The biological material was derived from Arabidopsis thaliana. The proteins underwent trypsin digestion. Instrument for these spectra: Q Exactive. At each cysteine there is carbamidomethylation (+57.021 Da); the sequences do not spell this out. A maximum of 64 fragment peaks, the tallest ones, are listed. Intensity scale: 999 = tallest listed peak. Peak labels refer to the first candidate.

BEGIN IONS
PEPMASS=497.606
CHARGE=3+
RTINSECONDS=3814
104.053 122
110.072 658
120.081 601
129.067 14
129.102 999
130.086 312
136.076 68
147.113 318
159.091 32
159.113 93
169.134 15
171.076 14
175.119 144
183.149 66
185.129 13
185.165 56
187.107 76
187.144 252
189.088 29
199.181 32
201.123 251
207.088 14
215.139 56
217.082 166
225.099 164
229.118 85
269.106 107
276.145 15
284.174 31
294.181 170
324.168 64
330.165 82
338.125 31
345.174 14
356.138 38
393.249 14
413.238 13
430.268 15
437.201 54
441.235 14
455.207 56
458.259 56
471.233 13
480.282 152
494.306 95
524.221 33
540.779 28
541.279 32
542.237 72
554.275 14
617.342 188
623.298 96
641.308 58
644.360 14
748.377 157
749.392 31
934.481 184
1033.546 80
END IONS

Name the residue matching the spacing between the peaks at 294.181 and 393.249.
That is a gap of 99.068, so it matches valine (V) (residue mass 99.068).

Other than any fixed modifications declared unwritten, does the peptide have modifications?
Nope.

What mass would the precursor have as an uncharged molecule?
(m/z − 1.00728) × 3 = 1489.796 Da.

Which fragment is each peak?
- 147.11: y1
- 294.18: y2
- 393.25: y3
- 480.28: y4
- 617.34: y5
- 748.38: y6
- 934.48: y8
- 1033.55: y9
- 345.17: b3
- 458.26: b4
- 644.36: b6
- 129.10: y1-H2O
- 130.09: y1-NH3
- 441.24: b4-NH3
- 540.78: b10-H2O 2+
- 430.27: a4
- 159.11: VS-CO internal
- 187.11: VS internal
- 189.09: TD-CO internal
- 201.12: DI-CO internal
- 207.09: HS-H2O internal
- 217.08: TD internal
- 225.10: HS internal
- 229.12: DI internal
- 269.11: MH internal
- 324.17: HSV internal
- 330.17: TDI internal
- 338.13: MHS-H2O internal
- 356.14: MHS internal
- 455.21: SVMH internal
- 471.23: HSVF internal
- 104.05: imm. M
- 110.07: imm. H
- 120.08: imm. F
- 541.28: b10-H2O 2+ 13C

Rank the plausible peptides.
KTDIVSVMHSVFK (confident)